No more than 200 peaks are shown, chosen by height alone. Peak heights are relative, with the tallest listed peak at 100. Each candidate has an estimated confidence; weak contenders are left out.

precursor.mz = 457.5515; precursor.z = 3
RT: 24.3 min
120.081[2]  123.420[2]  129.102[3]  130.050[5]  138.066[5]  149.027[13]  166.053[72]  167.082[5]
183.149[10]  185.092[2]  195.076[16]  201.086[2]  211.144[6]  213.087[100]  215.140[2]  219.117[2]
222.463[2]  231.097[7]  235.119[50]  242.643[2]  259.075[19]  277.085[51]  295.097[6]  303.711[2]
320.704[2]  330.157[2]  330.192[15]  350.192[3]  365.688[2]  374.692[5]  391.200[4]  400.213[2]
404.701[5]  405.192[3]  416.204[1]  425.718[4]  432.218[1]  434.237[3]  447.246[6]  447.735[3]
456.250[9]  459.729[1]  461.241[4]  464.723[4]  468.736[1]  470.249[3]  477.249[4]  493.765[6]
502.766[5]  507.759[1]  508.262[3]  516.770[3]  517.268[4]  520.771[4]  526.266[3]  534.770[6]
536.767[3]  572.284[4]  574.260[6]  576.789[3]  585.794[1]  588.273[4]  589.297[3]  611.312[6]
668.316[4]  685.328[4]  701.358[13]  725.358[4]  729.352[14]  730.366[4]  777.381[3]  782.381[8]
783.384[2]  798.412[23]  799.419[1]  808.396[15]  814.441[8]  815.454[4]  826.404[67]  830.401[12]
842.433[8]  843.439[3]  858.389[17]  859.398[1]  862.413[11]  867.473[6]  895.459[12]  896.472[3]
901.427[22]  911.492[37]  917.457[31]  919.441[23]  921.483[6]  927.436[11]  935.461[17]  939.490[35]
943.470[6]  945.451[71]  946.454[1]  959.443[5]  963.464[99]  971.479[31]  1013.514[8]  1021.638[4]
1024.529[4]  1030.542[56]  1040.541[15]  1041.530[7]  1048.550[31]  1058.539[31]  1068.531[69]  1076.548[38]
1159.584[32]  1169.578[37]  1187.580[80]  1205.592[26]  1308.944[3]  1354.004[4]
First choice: HPLEDRNTIEM[+15.9949] (0.99)
Modifications: oxidation on M11; Theoretical neutral mass: 1369.6296 Da; Precursor mass error: +2.2 ppm; Share of listed intensity explained: 41%; Backbone bonds with an ion: 7 of 10; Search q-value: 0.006; Protein match: GTP-binding protein 4 (GTPBP4, Q9BZE4); Position in protein: 228-238; Protein's organism: Homo sapiens
Peak identities: 166.053 is y1, 231.097 is y2-CH4SO, 235.119 is b2, 277.085 is y2-H2O, 295.097 is y2, 330.192 is b3-H2O, 365.688 is b6-H2O++, 374.692 is b6++, 477.249 is b4, 574.260 is b5-H2O, 611.312 is internal PLEDR, 725.358 is internal PLEDRN, 730.366 is b6-H2O, 830.401 is y7-CH4SO, 862.413 is b7, 945.451 is b8-H2O, 946.454 is b8-H2O iso1, 959.443 is y8-CH4SO, 963.464 is b8, 1048.550 is a9, 1058.539 is b9-H2O, 1076.548 is b9, 1169.578 is y10-CH4SO, 1187.580 is b10-H2O, 1205.592 is b10

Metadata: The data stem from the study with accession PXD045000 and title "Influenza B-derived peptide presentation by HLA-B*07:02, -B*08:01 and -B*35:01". Sample organism: Homo sapiens. Sample details: strain: C1R.B*35:01; material: B-lymphoblastoid cells; genotype: transfected with HLA-B*35:01; treatment: uninfected; extract: HLA class I peptides immunopurified with W6/32 antibody; fraction: pool 5. The peptides went into the measurement without being digested by a protease. The instrument used was Q Exactive.